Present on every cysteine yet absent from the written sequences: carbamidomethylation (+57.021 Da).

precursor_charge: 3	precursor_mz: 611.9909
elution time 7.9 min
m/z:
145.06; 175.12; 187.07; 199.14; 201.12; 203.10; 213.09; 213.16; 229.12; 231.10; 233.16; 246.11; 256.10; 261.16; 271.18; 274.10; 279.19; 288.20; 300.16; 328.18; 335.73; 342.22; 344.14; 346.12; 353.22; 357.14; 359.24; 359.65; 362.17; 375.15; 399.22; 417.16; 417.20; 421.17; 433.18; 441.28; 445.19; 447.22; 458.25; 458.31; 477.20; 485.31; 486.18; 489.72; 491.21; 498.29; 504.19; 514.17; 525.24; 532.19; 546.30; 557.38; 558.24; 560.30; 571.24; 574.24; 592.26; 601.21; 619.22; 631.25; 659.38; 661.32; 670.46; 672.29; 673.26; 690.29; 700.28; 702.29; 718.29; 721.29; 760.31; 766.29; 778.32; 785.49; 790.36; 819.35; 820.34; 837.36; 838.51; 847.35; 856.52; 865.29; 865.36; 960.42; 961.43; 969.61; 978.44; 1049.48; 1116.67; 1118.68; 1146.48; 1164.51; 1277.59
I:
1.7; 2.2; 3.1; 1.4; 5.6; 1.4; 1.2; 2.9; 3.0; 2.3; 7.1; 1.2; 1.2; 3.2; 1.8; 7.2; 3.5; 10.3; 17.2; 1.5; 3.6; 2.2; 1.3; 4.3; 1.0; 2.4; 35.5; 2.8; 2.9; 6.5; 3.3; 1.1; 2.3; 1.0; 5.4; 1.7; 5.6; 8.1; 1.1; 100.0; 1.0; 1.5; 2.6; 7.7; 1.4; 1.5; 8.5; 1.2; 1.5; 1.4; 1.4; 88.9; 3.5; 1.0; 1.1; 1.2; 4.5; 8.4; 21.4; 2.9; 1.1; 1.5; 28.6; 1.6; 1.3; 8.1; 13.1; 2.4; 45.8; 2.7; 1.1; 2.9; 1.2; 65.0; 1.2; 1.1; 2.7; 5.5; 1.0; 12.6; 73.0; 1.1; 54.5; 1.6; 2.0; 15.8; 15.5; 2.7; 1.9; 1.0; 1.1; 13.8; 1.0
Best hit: SGETEDVFIADLVVALR
Confidence in the match: 0.99
Chemical formula: C81H132N20O28; Theoretical neutral mass: 1832.9520 Da; Precursor error: -0.6 ppm; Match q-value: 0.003; Taxon: Plasmodium falciparum; Neutral mass: 1832.951 Da; Residues whose order the peaks leave open: S1-G2
Explained peaks: b(2) = 145.06 | y(1) = 175.12 | internal-GE = 187.07 | internal-VV = 199.14 | internal-DL-28 = 201.12 | internal-ET-28 = 203.10 | internal-ET-18 = 213.09 | internal-LV = 213.16 | internal-DL = 229.12 | internal-ET = 231.10 | internal-FI-28 = 233.16 | a(3) = 246.11 | internal-FI = 261.16 | y(2)-17 = 271.18 | b(3) = 274.10 | y(5)^2+ = 279.19 | y(2) = 288.20 | internal-IAD = 300.16 | internal-DLV = 328.18 | y(6)^2+ = 335.73 | y(3)-17 = 342.22 | internal-EDV = 344.14 | internal-TED = 346.12 | b(4)-18 = 357.14 | y(3) = 359.24 | internal-DVF = 362.17 | b(4) = 375.15 | internal-ADLV = 399.22 | y(4)-17 = 441.28 | internal-TEDV = 445.19 | internal-FIAD = 447.22 | y(4) = 458.31 | y(9)^2+ = 485.31 | b(5)-18 = 486.18 | internal-EDVF = 491.21 | b(5) = 504.19 | y(5) = 557.38 | b(6)-18 = 601.21 | b(6) = 619.22 | y(6) = 670.46 | a(7) = 690.29 | b(7)-18 = 700.28 | b(7) = 718.29 | y(7) = 785.49 | a(8) = 837.36 | y(8)-18 = 838.51 | b(8)-18 = 847.35 | y(8) = 856.52 | b(8) = 865.36 | b(9)-18 = 960.42 | b(9)-18 13C = 961.43 | y(9) = 969.61 | b(9) = 978.44 | b(10) = 1049.48 | y(10) = 1116.67 | b(11)-18 = 1146.48 | b(11) = 1164.51 | b(12) = 1277.59

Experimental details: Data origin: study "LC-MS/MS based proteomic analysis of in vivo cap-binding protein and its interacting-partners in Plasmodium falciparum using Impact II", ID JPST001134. The sample originates from Plasmodium falciparum 3D7. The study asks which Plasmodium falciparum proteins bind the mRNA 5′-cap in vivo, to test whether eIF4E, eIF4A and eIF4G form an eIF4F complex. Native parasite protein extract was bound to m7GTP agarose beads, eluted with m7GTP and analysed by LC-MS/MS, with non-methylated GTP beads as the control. Sample conditions: strain: 3D7. The protease used was trypsin. Data were collected on impact II.